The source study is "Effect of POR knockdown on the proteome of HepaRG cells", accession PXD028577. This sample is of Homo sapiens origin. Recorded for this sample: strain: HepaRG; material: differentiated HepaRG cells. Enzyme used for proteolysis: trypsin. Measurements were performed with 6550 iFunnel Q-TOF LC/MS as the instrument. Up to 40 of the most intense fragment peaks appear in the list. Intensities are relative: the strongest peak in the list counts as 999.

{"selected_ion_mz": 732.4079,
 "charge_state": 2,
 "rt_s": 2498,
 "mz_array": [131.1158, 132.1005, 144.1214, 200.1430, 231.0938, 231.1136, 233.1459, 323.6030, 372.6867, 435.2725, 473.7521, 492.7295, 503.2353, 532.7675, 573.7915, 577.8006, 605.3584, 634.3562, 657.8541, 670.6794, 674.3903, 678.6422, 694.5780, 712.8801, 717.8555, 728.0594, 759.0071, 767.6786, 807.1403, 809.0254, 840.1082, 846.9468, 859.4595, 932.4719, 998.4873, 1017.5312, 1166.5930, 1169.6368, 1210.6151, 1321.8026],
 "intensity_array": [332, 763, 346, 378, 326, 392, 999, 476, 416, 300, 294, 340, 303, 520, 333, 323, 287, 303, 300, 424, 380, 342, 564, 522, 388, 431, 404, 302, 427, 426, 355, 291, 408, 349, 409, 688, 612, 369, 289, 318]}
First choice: IAIFGATGQTGLTTL (more likely than not)
Peak labels: 233.1459 -> y2, 132.1005 -> y1, 1017.5312 -> b11, 1166.5930 -> y12, 859.4595 -> b9, 674.3903 -> b7, 605.3584 -> y6